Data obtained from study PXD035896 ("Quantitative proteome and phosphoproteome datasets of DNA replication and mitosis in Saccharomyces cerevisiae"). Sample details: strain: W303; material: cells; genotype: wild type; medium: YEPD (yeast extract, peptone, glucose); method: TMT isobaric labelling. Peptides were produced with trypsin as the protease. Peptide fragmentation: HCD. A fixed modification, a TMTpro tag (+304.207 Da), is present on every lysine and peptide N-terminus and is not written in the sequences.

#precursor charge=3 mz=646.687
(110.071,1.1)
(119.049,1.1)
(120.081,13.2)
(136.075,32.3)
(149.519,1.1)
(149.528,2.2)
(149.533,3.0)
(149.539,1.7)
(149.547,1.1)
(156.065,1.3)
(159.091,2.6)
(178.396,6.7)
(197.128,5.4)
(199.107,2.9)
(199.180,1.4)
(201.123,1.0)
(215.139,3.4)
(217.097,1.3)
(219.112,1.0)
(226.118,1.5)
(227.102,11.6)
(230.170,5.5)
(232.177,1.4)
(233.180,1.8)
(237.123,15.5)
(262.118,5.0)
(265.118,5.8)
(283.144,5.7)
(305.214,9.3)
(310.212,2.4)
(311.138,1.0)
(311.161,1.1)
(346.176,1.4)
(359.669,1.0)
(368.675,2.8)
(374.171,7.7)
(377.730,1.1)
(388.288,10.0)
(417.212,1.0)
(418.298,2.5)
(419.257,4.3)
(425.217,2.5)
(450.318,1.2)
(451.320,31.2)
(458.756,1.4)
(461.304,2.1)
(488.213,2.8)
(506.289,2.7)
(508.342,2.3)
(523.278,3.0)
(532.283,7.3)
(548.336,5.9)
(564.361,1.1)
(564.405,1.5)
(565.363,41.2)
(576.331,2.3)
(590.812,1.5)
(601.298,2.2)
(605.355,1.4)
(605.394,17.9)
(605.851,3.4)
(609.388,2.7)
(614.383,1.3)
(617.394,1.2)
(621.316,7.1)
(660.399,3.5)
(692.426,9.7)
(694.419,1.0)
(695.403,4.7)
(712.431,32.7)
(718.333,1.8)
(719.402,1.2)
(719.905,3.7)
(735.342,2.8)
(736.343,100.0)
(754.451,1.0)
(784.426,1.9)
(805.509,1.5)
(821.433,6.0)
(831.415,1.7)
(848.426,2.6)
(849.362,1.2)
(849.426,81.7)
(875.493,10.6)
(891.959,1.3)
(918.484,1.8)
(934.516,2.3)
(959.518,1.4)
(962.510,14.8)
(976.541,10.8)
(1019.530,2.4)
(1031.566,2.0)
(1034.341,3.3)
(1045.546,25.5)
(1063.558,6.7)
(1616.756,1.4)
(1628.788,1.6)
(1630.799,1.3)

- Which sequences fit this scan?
  NSDDLITYFNK
How sure: 0.99

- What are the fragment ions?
  120.08	Imm-F
136.08	Imm-Y
197.13	internal IT-H2O
215.14	internal IT
237.12	internal TY-CO
262.12	internal FN
265.12	internal TY
283.14	internal YF-CO
305.21	intact tag
311.14	internal YF
419.26	b1
451.32	y1
506.29	b2
548.34	y2-NH3
565.36	y2
621.32	b3
694.42	y3-H2O
695.40	y3-NH3
712.43	y3
718.33	b4-H2O
736.34	b4
821.43	a5
831.42	b5-H2O
849.43	b5
875.49	y4
934.52	a6
959.52	y5-NH3
962.51	b6
976.54	y5
1045.55	b7-H2O
1063.56	b7

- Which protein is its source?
  Increased recombination centers protein 21 (IRC21, Q04772), residues 170 to 180.